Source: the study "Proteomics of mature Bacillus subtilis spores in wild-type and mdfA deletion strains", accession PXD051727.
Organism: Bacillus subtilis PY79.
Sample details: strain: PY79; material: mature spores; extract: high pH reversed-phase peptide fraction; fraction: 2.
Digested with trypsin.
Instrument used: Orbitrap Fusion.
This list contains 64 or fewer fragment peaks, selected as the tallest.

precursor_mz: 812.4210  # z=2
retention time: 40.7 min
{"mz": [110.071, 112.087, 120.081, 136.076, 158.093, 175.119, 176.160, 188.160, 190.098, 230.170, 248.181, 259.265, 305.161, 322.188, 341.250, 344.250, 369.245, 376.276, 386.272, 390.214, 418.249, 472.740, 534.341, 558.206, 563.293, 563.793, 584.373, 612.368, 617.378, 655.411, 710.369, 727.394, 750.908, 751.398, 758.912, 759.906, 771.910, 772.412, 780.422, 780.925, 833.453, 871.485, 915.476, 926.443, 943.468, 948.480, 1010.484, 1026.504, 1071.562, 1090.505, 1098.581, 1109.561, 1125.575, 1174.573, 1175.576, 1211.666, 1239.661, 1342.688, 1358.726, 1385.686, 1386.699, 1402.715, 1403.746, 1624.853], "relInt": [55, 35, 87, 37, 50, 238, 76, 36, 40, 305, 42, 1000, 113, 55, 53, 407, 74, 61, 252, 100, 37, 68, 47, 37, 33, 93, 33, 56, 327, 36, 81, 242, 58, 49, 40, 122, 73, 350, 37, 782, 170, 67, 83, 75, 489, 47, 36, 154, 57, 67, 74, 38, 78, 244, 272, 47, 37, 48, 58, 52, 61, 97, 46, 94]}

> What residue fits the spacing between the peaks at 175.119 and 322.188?
Taking the difference yields 147.069, in agreement with phenylalanine (F), residue mass 147.068.

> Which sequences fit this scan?
1. [+229.1629]-RPEDTDM[+15.9949]VIFR: very strong

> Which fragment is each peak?
112.087 -> Imm-R-17; 120.081 -> Imm-F; 158.093 -> y1-17; 175.119 -> y1; 230.170 -> intact tag; 305.161 -> y2-17; 322.188 -> y2; 386.272 -> b1; 418.249 -> y3-17; 534.341 -> y4; 558.206 -> int(PEDTD); 584.373 -> a3; 612.368 -> b3; 617.378 -> y5-64; 710.369 -> b4-17; 727.394 -> b4; 780.422 -> p-64^2+; 833.453 -> y7-64; 915.476 -> a6; 926.443 -> b6-17; 943.468 -> b6; 948.480 -> y8-64; 1026.504 -> b7-64; 1090.505 -> b7; 1125.575 -> b8-64; 1174.573 -> y10-64; 1175.576 -> y10-64 M+1

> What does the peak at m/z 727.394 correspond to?
The peak at m/z 727.394 comes from b4, that is, the first 4 residues (RPED), charge 1+.